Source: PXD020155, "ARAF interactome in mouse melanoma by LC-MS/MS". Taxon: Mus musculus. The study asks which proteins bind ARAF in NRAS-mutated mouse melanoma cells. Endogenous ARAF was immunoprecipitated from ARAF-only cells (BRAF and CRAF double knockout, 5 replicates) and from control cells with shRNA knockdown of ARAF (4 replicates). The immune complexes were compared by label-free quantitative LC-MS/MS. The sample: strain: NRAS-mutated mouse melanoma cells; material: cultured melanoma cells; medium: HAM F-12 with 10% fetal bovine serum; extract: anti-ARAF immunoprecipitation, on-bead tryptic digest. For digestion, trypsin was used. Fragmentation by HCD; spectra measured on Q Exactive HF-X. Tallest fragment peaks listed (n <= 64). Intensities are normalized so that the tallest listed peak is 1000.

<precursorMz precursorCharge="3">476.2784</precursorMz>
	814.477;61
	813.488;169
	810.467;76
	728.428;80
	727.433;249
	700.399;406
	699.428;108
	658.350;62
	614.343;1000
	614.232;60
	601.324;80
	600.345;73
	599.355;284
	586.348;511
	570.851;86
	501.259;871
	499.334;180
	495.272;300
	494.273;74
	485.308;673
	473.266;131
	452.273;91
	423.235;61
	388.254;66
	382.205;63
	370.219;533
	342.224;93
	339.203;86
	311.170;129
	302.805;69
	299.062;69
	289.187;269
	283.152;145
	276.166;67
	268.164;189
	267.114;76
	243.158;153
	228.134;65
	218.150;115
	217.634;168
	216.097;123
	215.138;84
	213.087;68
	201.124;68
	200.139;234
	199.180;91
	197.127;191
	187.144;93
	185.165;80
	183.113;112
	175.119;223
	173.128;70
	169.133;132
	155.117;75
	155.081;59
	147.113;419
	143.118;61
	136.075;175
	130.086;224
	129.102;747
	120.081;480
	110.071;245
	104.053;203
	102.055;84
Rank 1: RNVMILTNPVAAK
Certainty: confident
Mods: none
Elemental formula: C62H111N19O17S
Precursor mass error: +0.5 ppm
Matched intensity: 69%
Protein match: Testin (Tes, P47226)
Residues: 94-106
Species: Mus musculus
Observed mass: 1425.813 Da
Fragment assignments: immonium M (104.053), y1-H2O (129.102), y1-NH3 (130.086), y1 (147.113), internal PV-CO (169.133), internal LT-CO (187.144), internal PV (197.127), y2-H2O (200.139), y2-NH3 (201.124), internal LT (215.138), internal TN (216.097), y2 (218.150), y5 2+ (243.158), internal PVA (268.164), y3 (289.187), internal NPV (311.170), internal PVAA (339.203), a3 (342.224), b3 (370.219), y4 (388.254), a4 (473.266), y5 (485.308), b4 (501.259), a5 (586.348), y6 (599.355), b5 (614.343), y7 (700.399), b6 (727.433), b7-H2O (810.467), y8 (813.488)